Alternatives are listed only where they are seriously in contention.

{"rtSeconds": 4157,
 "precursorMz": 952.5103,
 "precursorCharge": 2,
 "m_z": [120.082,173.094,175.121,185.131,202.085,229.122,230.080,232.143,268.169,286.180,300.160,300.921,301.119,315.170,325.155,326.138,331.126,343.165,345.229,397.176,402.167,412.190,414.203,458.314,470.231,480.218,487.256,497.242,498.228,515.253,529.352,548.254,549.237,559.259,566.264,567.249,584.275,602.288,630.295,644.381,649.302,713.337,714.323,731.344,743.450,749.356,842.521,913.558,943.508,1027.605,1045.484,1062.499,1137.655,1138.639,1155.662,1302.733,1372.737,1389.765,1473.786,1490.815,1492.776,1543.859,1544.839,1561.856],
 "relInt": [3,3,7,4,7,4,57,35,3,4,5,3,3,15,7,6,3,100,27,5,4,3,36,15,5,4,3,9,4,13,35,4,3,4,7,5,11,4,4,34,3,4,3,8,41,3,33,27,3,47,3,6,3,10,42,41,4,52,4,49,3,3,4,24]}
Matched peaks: 175.121 y1 +R, 232.143 y2 +G, 345.229 y3 +L, 458.314 y4 +L, 529.352 y5 +A, 644.381 y6 +D, 743.450 y7 +V, 842.521 y8 +V, 913.558 y9 +A, 1027.605 y10 +N, 1155.662 y11 +Q, 1302.733 y12 +F, 1389.765 y13 +S, 1490.815 y14 +T, 1561.856 y15 +A, 230.080 b2 +ND, 343.165 b3 +L, 414.203 b4 +A, 515.253 b5 +T, 602.288 b6 +S, 749.356 b7 +F, 1062.499 b10 +QNA, 1137.655 y11-H2O, 1138.639 y11-NH3, 1372.737 y13-NH3, 1473.786 y14-NH3, 1544.839 y15-NH3, 325.155 b3-H2O, 326.138 b3-NH3, 397.176 b4-NH3, 497.242 b5-H2O, 498.228 b5-NH3, 584.275 b6-H2O, 731.344 b7-H2O, 202.085 a2, 315.170 a3, 487.256 a5, 943.508 precursor-H2O^2, 173.094 int(AT), 185.131 int(LA), 229.122 int(DL), 268.169 int(LAT-H2O), 286.180 int(LAT), 300.160 int(DLA), 120.082 imm(F)
Sequence: NDLATSFQNAVVDALLGR, probability 0.99
Mass error: +13.7 ppm | Explained intensity: 92% | Bonds covered: 16 of 17 | Protein: tRNA N6-adenosine threonylcarbamoyltransferase (tsaD, A0A9Q3SWW3) | Protein positions: 234-251 | Measured neutral mass: 1903.006 Da | Order taken from the database: N1-D2

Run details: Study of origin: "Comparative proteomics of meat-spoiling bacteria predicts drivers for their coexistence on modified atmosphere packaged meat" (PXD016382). Sample conditions: material: bacterial cells; medium: meat simulation medium; time: exponential growth phase. Enzymatic digestion was performed using trypsin. Setup: Q Exactive HF-X, HCD.